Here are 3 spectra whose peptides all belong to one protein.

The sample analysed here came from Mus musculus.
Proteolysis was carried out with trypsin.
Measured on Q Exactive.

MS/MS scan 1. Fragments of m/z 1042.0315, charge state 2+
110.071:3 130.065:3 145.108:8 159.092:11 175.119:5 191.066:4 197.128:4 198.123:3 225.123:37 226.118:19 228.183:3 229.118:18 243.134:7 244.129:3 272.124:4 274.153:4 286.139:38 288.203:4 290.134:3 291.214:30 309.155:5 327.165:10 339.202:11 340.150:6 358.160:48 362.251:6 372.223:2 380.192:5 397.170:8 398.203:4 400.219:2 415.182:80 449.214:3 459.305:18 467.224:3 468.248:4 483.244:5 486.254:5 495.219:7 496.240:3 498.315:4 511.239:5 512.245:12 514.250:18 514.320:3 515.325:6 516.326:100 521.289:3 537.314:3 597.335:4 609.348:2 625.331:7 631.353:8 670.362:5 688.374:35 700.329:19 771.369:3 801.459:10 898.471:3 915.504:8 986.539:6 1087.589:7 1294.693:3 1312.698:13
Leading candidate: [+42.0106]-SLDGVWAPQTANIGDGPAK[+144.1021]
Match confidence: 0.99
Peak assignments: 291.21 -> y1 +K[+144.1021], 362.25 -> y2 +A, 459.31 -> y3 +P, 516.33 -> y4 +G, 631.35 -> y5 +D, 688.37 -> y6 +G, 801.46 -> y7 +I, 915.50 -> y8 +N, 986.54 -> y9 +A, 1087.59 -> y10 +T, 1312.70 -> y12 +PQ, 243.13 -> b2 +[+42.0106]-SL, 358.16 -> b3 +D, 415.18 -> b4 +G, 514.25 -> b5 +V, 700.33 -> b6 +W, 771.37 -> b7 +A, 498.32 -> y4-H2O, 670.36 -> y6-H2O, 898.47 -> y8-NH3, 1294.69 -> y12-H2O, 225.12 -> b2-H2O, 340.15 -> b3-H2O, 397.17 -> b4-H2O, 496.24 -> b5-H2O, 486.25 -> a5, 198.12 -> int. PQ-CO, 226.12 -> int. PQ, 229.12 -> int. LD, 272.12 -> int. DGV, 286.14 -> int. LDG, 309.16 -> int. PQT-H2O, 327.17 -> int. PQT, 398.20 -> int. APQT, 400.22 -> int. TANI, 512.25 -> int. PQTAN, 625.33 -> int. PQTANI, 159.09 -> immonium W, 145.11 -> intact tag

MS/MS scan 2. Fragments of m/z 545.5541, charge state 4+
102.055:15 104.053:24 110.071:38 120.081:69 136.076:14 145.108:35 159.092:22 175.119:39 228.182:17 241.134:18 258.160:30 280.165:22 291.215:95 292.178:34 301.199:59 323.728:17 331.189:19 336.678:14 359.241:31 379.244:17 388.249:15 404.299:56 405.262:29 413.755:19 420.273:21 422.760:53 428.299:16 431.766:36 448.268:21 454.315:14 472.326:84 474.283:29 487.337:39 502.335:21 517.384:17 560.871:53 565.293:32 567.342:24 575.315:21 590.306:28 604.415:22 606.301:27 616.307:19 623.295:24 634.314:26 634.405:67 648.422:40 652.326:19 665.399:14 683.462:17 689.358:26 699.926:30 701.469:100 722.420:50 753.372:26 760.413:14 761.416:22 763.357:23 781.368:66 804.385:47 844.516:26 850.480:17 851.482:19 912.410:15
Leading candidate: [+144.1021]-FLC[+57.0215]SEMFFK[+144.1021]PSLIK[+144.1021]
Match confidence: 0.99
Peak assignments: 291.22 -> y1 +K[+144.1021], 404.30 -> y2 +I, 517.38 -> y3 +L, 604.42 -> y4 +S, 701.47 -> y5 +P, 487.34 -> y6²⁺ +K[+144.1021], 560.87 -> y7²⁺ +F, 634.41 -> y8²⁺ +F, 699.93 -> y9²⁺ +M, 292.18 -> b1 +[+144.1021]-F, 405.26 -> b2 +L, 565.29 -> b3 +C[+57.0215], 652.33 -> b4 +S, 781.37 -> b5 +E, 912.41 -> b6 +M, 683.46 -> y5-H2O, 634.31 -> b4-H2O, 763.36 -> b5-H2O, 753.37 -> a5, 420.27 -> int. FK[+144.1021], 567.34 -> int. FFK[+144.1021], 102.06 -> immonium E, 104.05 -> immonium M, 120.08 -> immonium F, 145.11 -> intact tag

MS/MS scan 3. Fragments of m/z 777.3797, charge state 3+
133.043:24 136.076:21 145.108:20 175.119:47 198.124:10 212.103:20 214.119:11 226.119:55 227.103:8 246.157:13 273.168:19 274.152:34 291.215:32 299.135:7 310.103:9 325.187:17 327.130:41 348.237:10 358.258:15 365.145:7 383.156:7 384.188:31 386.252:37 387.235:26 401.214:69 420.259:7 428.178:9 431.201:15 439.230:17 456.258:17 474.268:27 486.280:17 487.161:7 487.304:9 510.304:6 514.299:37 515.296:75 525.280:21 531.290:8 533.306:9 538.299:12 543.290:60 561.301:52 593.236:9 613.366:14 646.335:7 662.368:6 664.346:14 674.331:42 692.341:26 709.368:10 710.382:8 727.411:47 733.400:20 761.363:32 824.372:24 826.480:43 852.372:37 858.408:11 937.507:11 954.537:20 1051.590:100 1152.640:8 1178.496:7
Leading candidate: [+144.1021]-ELSSMC[+57.0215]PNDTPQVNVLPER
Match confidence: 0.99
Peak assignments: 175.12 -> y1 +R, 401.21 -> y3 +PE, 514.30 -> y4 +L, 613.37 -> y5 +V, 727.41 -> y6 +N, 826.48 -> y7 +V, 954.54 -> y8 +Q, 1051.59 -> y9 +P, 1152.64 -> y10 +T, 274.15 -> b1 +[+144.1021]-E, 387.24 -> b2 +L, 474.27 -> b3 +S, 561.30 -> b4 +S, 692.34 -> b5 +M, 852.37 -> b6 +C[+57.0215], 1178.50 -> b9 +PND, 384.19 -> y3-NH3, 710.38 -> y6-NH3, 937.51 -> y8-NH3, 456.26 -> b3-H2O, 543.29 -> b4-H2O, 674.33 -> b5-H2O, 246.16 -> a1, 533.31 -> a4, 664.35 -> a5, 824.37 -> a6, 198.12 -> int. PQ-CO, 212.10 -> int. PN, 214.12 -> int. VN, 226.12 -> int. PQ, 227.10 -> int. PE, 325.19 -> int. PQV, 327.13 -> int. PND, 428.18 -> int. PNDT, 439.23 -> int. PQVN, 487.16 -> int. C[+57.0215]PND, 538.30 -> int. PQVNV, 133.04 -> immonium C(cam), 145.11 -> intact tag

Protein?
Actin-like protein 7A (Actl7a, Q9QY84).

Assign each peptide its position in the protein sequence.
SLDGVWAPQTANIGDGPAK (2-20), FLCSEMFFKPSLIK (321-334), ELSSMCPNDTPQVNVLPER (382-400).

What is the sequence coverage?
52 of the 440 residues, or 12%.